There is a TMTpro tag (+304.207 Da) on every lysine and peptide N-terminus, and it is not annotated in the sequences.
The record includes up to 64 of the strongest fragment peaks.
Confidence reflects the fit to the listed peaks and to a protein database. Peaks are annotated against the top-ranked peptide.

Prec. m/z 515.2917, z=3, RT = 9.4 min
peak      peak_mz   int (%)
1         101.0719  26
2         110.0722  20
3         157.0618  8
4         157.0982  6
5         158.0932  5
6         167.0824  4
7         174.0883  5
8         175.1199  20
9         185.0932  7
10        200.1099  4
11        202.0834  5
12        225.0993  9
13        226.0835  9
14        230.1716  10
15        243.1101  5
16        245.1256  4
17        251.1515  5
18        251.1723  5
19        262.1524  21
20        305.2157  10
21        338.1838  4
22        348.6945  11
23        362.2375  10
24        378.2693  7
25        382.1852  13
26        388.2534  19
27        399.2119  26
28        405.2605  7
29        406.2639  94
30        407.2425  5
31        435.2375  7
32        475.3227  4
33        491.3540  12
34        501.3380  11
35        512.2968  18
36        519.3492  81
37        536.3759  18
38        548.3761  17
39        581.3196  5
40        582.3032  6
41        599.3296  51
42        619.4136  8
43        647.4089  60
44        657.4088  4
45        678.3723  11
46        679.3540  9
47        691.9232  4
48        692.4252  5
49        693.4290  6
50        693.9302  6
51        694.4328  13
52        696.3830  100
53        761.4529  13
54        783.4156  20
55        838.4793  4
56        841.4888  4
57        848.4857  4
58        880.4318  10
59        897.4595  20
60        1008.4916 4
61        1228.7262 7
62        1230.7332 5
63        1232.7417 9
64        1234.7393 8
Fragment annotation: [(175.1199, "y1"), (262.1524, "y2"), (399.2119, "y3"), (200.1099, "y3(2+)"), (512.2968, "y4"), (599.3296, "y5"), (696.3830, "y6"), (348.6945, "y6(2+)"), (783.4156, "y7"), (897.4595, "y8"), (406.2639, "b1"), (519.3492, "b2"), (647.4089, "b3"), (761.4529, "b4"), (848.4857, "b5"), (158.0932, "y1-NH3"), (245.1256, "y2-NH3"), (382.1852, "y3-NH3"), (581.3196, "y5-H2O"), (582.3032, "y5-NH3"), (678.3723, "y6-H2O"), (679.3540, "y6-NH3"), (880.4318, "y8-NH3"), (1008.4916, "y9-NH3"), (501.3380, "b2-H2O"), (378.2693, "a1"), (491.3540, "a2"), (619.4136, "a3"), (157.0982, "SP-CO internal"), (167.0824, "SP-H2O internal"), (174.0883, "NS-CO internal"), (185.0932, "SP internal"), (202.0834, "NS internal"), (225.0993, "HS internal"), (243.1101, "QN internal"), (251.1515, "LH internal"), (338.1838, "SLH internal"), (435.2375, "PSLH internal"), (101.0719, "imm(Q)"), (110.0722, "imm(H)"), (305.2157, "tag ion")]
Peptide candidates:
- TLQNSPSLHSR, probability 99%
Theoretical neutral mass: 1542.8439 Da; Error: +6.1 ppm; Matched intensity: 80%; Cleavages seen: 10 of 10; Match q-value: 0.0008; Neutral mass: 1542.853 Da; Residues whose order the peaks leave open: none

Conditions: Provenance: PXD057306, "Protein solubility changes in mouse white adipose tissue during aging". organism=Mus musculus. Recorded for this sample: run type: fraction series; material: white adipose tissue; fraction: basic pH reverse phase fraction 26. Digestion protease: trypsin. Mass spectrometer Q Exactive HF, fragmentation HCD.